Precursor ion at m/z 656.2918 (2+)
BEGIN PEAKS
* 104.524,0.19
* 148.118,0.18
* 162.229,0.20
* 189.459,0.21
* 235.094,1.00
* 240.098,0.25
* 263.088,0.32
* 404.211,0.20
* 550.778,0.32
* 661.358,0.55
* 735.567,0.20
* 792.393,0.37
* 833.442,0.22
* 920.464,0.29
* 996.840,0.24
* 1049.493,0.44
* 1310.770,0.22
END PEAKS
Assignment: C[Methylthio]LEQMSQEGLK (confidence 90%)
Chemical formula: C52H90N14O19S3 | Mass error: +1.7 ppm | Backbone bonds with an ion: 4 of 10 | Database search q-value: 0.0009 | From protein: DNA-directed RNA polymerase, mitochondrial (POLRMT, O00411) | Location: 319-329 | Species: Homo sapiens | Neutral mass: 1310.569 Da
Peak identities: a2 at 235.094; y6 at 661.358; y9 at 1049.493; y7 at 792.393; b2 at 263.088; y8 at 920.464

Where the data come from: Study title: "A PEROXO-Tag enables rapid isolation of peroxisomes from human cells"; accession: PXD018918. The sample material stems from Homo sapiens. Recorded for this sample: strain: HEK293T; material: whole-cell lysate; extract: none (whole-cell digest); pool: Control-PEROXO and HA-PEROXO cells combined, high pH fractionated. The digest was prepared with trypsin. Instrument of acquisition: Q Exactive HF-X.